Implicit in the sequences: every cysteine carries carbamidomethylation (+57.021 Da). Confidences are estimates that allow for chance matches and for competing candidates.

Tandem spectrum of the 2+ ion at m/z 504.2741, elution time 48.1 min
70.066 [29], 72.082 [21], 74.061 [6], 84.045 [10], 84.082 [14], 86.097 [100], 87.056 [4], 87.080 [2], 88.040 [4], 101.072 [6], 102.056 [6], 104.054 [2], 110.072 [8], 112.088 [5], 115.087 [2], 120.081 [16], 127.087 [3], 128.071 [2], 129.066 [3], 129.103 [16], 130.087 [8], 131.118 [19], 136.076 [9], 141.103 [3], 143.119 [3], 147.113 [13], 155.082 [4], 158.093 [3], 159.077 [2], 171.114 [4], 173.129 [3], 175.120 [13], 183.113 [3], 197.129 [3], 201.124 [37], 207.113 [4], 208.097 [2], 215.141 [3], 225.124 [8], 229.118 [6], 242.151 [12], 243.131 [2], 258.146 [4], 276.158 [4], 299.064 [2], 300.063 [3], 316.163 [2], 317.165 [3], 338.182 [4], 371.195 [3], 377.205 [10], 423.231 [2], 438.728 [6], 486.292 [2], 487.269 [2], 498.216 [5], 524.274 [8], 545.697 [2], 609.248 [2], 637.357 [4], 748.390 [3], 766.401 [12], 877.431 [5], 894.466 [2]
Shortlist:
1) LQEIFTEK, confident, 99%
Modified residues: none
Formula: C46H74N10O15
Backbone bonds with an ion: 7 of 7
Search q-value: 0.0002
Organism: Homo sapiens
Stretches of unproven order: none
Explained peaks:
  74.061 immonium T
  84.045 immonium E-H2O
  84.082 immonium K-NH3
  86.097 immonium L/I
  101.072 immonium Q
  102.056 immonium E
  120.081 immonium F
  129.103 y1-H2O
  130.087 y1-NH3
  147.113 y1
  225.124 b2-NH3
  242.151 b2
  258.146 y2-H2O
  276.158 y2
  371.195 b3
  377.205 y3
  438.728 y7-H2O^2
  524.274 y4
  637.357 y5
  748.390 y6-H2O
  766.401 y6
  877.431 y7-NH3
  894.466 y7

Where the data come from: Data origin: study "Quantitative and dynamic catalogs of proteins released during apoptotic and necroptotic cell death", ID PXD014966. Sample organism: Homo sapiens. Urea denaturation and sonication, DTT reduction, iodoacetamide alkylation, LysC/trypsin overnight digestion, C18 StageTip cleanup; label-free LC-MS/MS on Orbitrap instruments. Sample conditions: time: 7 h; method: label-free. Enzymatic digestion was performed using trypsin. Fragmentation was carried out by HCD.